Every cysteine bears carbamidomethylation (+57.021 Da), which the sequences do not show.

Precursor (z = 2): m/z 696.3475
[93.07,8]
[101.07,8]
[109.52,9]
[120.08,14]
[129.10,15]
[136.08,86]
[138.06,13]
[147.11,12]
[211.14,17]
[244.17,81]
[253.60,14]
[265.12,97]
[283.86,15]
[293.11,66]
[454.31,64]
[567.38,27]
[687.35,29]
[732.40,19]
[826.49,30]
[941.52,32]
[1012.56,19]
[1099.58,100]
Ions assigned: y(1)-H2O+ at 129.10 | imm Y at 136.08 | y(1)+ at 147.11 | int. LP at 211.14 | y(2)+ at 244.17 | a(2)+ at 265.12 | b(2)+ at 293.11 | y(4)+ at 454.31 | y(5)+ at 567.38 | p-H2O++ at 687.35 | y(7)+ at 826.49 | y(8)+ at 941.52 | y(9)+ at 1012.56 | y(10)+ at 1099.58
Candidates: {"YESADCVLPLPK": "confident, 99%"}
Modified residues: only the fixed ones; Chemical formula: C62H98N14O20S; Theoretical neutral mass: 1390.6803 Da; Share of listed intensity explained: 87%; Organism: Toxoplasma gondii

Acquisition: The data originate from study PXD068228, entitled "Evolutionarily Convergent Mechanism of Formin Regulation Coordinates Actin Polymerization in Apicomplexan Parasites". Material from Toxoplasma gondii ME49 was analysed. Peptides were generated by digestion with trypsin. Data acquired on Orbitrap Eclipse.